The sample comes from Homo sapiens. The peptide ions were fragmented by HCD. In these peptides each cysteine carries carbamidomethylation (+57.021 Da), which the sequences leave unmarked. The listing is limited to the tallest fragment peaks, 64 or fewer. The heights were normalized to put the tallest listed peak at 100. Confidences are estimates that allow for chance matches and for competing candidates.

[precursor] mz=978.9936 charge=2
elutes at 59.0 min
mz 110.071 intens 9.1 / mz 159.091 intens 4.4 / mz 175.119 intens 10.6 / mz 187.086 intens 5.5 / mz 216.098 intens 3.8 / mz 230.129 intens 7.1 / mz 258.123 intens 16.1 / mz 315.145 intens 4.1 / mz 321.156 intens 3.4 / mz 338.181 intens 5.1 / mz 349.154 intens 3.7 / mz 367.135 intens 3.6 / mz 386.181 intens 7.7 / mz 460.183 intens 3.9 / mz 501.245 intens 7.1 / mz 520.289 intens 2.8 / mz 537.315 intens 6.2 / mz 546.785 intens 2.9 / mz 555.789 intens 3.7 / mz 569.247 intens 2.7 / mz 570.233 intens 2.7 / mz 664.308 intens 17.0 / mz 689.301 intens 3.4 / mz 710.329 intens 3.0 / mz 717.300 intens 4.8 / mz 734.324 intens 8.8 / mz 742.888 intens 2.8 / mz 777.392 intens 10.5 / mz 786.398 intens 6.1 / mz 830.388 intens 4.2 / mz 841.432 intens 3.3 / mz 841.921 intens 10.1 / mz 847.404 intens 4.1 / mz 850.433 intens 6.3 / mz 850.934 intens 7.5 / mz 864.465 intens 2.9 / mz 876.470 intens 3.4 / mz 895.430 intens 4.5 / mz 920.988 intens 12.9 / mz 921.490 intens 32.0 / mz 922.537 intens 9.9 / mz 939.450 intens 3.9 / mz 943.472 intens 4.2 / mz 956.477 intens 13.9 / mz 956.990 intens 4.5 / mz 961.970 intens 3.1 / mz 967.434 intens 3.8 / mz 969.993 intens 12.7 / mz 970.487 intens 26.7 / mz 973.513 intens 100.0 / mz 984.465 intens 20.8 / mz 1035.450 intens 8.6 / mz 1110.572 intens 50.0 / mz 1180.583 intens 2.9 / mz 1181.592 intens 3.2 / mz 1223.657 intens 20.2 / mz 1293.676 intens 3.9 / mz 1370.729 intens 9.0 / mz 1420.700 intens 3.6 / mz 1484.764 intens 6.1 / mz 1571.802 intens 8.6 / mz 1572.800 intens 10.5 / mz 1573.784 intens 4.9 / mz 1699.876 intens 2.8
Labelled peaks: y1 +R = 175.119, y2 +Y = 338.181, y3 +Y = 501.245, y4 +Y = 664.308, y5 +I = 777.392, y7 +PV = 973.513, y8 +H = 1110.572, y8++ = 555.789, y9 +L = 1223.657, y10 +F = 1370.729, y11 +N = 1484.764, y11++ = 742.888, y12 +S = 1571.802, y12++ = 786.398, y13++ +Q = 850.433, y14++ +W = 943.472, b2 +AW = 258.123, b3 +Q = 386.181, b6 +SNF = 734.324, b7 +L = 847.404, b8 +H = 984.465, b10 +PV = 1180.583, b11 +I = 1293.676, y2-NH3 = 321.156, y7-NH3 = 956.477, y13-H2O++ = 841.432, y13-NH3++ = 841.921, b5-H2O = 569.247, b5-NH3 = 570.233, b6-NH3 = 717.300, b7-NH3 = 830.388, b8-NH3 = 967.434, a2 = 230.129, precursor-H2O++ = 969.993, int. QS = 216.098, int. WQ = 315.145, immonium H = 110.071, immonium W = 159.091, y13++ M+1 = 850.934, precursor-H2O++ M+1 = 970.487, b10 M+1 = 1181.592, y12 M+1 = 1572.800
Call: AWQSNFLHPVIYYYR 0.99
Modified residues: none
Mass error: +2.2 ppm
Backbone bonds with an ion: 13 of 14
Protein match: FAD-dependent oxidoreductase domain-containing protein 2 (FOXRED2, Q8IWF2)
Protein positions: 523-537
Protein's organism: Homo sapiens
Stretches of unproven order: P9-V10